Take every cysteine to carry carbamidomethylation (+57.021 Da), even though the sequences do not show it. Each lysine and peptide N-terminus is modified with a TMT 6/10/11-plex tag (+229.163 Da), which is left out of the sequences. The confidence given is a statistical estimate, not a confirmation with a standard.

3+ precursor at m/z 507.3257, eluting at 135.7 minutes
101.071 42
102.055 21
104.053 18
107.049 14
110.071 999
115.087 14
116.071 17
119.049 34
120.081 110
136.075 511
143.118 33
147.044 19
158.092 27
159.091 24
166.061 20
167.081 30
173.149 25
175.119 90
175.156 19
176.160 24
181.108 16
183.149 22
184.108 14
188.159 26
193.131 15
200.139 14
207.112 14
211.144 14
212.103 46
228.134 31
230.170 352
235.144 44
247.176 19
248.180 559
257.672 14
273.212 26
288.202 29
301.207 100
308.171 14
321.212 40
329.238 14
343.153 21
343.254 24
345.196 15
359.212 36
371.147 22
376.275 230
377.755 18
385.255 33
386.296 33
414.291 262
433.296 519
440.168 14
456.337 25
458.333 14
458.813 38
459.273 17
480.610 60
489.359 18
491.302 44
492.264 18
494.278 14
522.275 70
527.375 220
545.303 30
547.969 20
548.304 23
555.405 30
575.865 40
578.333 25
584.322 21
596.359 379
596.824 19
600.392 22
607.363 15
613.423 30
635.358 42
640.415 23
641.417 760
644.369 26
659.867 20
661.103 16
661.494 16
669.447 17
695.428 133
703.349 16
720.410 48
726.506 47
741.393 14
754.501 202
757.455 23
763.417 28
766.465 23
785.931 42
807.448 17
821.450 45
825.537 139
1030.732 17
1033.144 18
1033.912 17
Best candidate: AIINLAVYGK 0.99
Cleavages seen: 9 of 9
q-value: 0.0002
Protein: Carboxypeptidase Q (Cpq, Q9WVJ3)
Position in protein: 47-56
Neutral mass: 1518.955 Da
Stretches of unproven order: none
Explained peaks: imm. Y = 136.075; int(IN-28) = 200.139; int(IN) = 228.134; whole tag = 230.170; a1 = 273.212; b1 = 301.207; y1 = 376.275; a2 = 386.296; b2 = 414.291; y2 = 433.296; b3 = 527.375; y3 = 596.359; a4 = 613.423; b4 = 641.417; y4 = 695.428; a5 = 726.506; b5 = 754.501; y5 = 766.465; b6 = 825.537

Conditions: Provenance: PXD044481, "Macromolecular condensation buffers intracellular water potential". The sample under study is from Mus musculus. Recorded for this sample: material: primary lung fibroblasts; tmt channels: control, hypoosmotic, hyperosmotic, low temperature, high temperature (duplicates) mixed in one run. Proteolysis: trypsin. The instrument was Q Exactive, and the fragmentation method was HCD.